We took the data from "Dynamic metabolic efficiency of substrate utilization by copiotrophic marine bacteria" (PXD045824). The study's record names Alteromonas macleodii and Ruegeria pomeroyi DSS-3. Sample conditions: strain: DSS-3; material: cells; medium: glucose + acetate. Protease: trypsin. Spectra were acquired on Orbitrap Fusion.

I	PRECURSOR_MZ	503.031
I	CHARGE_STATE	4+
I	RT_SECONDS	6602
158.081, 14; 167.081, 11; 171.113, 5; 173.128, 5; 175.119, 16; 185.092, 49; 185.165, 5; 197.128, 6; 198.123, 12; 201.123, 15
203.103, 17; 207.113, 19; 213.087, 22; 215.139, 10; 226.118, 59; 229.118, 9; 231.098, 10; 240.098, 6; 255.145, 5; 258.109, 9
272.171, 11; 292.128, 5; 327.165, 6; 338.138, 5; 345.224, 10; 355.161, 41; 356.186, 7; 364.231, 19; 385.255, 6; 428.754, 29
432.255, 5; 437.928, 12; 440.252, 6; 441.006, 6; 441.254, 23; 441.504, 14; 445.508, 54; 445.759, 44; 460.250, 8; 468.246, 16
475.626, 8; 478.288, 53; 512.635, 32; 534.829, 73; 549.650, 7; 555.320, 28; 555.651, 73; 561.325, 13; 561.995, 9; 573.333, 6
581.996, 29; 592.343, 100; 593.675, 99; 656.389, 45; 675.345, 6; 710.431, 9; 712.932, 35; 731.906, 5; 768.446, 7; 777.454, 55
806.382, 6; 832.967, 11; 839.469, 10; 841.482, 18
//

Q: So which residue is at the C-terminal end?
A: Arginine (R).

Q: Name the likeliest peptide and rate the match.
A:
1. ETPQEIKDLVESVRIPR (very high)

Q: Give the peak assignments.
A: y1 = 175.119, y2 = 272.171, y3 = 385.255, y6^2+ = 364.231, y7^2+ = 428.754, y8^2+ = 478.288, y9^2+ = 534.829, y10^2+ = 592.343, y11^2+ = 656.389, y11^3+ = 437.928, y12^2+ = 712.932, y12^3+ = 475.626, y13^2+ = 777.454, y14^2+ = 841.482, y14^3+ = 561.325, y15^3+ = 593.675, y15^4+ = 445.508, b2 = 231.098, y2-NH3 = 255.145, y6-NH3 = 710.431, y7-NH3 = 839.469, y13-H2O^2+ = 768.446, y14-NH3^2+ = 832.967, b2-H2O = 213.087, a2 = 203.103, PQ-CO internal = 198.123, DL-CO internal = 201.123, PQ internal = 226.118, DL internal = 229.118, QE-H2O internal = 240.098, QE internal = 258.109, TPQ internal = 327.165, PQE internal = 355.161, PQEI internal = 468.246, y15^4+ M+1 = 445.759